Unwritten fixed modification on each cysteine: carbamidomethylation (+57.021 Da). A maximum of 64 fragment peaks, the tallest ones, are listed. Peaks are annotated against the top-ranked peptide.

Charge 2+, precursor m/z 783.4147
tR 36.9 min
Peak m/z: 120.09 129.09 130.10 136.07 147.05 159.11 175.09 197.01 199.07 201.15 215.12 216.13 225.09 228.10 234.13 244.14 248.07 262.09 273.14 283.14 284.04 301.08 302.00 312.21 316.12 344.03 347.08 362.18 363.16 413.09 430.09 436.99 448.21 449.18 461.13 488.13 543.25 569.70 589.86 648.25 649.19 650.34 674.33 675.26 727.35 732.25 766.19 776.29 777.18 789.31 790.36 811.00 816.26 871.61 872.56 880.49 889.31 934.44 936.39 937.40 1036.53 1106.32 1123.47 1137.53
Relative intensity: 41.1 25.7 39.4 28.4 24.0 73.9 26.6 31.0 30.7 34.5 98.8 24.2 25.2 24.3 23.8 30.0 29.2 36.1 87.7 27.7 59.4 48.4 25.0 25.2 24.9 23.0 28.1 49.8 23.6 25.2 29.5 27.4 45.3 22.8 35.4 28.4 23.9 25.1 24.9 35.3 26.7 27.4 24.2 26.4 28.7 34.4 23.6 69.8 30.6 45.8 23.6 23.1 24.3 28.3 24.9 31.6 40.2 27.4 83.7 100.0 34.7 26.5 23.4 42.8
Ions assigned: 147.05 y1 | 248.07 y2 | 347.08 y3 | 448.21 y4 | 674.33 y6 | 789.31 y7 | 936.39 y8 | 129.09 y1-H2O | 430.09 y4-H2O | 543.25 y5-H2O | 225.09 b2-H2O | 312.21 b3-H2O | 215.12 a2 | 120.09 imm F | 159.11 imm W | 790.36 y7 isotope
Top hit: ELSNWFDLLTVTK
How sure: confident
Modified residues: none
Calculated mass: 1564.8137 Da
Precursor mass error: +0.7 ppm
Backbone bonds with an ion: 7 of 12
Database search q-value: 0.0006
Stretches of unproven order: E1-W5

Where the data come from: Organisms in this study: Drosophila melanogaster and Homo sapiens. Protein digestion was performed with trypsin. Measured on Orbitrap Fusion. Fragment masses are of low resolution, good to about 0.5 m/z.